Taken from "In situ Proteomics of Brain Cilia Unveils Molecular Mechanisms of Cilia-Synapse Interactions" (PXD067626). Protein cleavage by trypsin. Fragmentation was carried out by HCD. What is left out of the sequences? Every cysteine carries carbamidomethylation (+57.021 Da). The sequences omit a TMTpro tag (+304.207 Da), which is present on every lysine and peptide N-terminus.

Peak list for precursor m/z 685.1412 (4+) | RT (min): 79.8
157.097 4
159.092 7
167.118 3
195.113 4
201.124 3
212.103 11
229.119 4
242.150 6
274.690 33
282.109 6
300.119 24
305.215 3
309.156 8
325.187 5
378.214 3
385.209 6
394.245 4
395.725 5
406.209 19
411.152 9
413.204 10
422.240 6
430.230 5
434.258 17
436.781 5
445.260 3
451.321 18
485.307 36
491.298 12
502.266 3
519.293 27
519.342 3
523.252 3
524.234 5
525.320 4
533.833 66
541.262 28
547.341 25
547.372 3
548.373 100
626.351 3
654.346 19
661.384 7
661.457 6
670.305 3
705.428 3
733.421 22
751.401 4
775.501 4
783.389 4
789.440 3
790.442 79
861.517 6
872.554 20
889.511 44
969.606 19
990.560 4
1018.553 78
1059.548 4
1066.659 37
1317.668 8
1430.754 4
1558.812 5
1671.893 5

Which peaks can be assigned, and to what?
157.097 internal GV, 159.092 imm W, 167.118 internal PP-CO, 195.113 internal PP, 201.124 internal VE-CO, 212.103 internal PN, 229.119 internal VE, 242.150 internal LQ, 274.690 y(2)^2, 282.109 internal PSD-H2O, 300.119 internal PSD, 305.215 cleaved tag, 309.156 internal PPN, 325.187 internal PNL, 406.209 internal PPPN, 413.204 internal VEPS, 422.240 internal PPNL, 434.258 b(1), 436.781 y(5)^2, 451.321 y(1), 485.307 y(6)^2, 519.293 internal PPPNL, 519.342 a(2), 525.320 y(7)-NH3^2, 533.833 y(7)^2, 541.262 internal PSDLQ, 547.341 b(2), 548.373 y(2), 654.346 internal PSDLQI, 661.457 y(3), 705.428 a(3), 733.421 b(3), 775.501 y(4), 790.442 b(4), 861.517 a(5), 872.554 y(5), 889.511 b(5), 969.606 y(6), 990.560 a(6), 1018.553 b(6), 1066.659 y(7), 1317.668 b(9), 1430.754 b(10), 1558.812 b(11), 1671.893 b(12)

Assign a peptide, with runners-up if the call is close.
EIWGVEPSDLQIPPPNLPK
Match confidence: 99%
Alternative assignments: n/a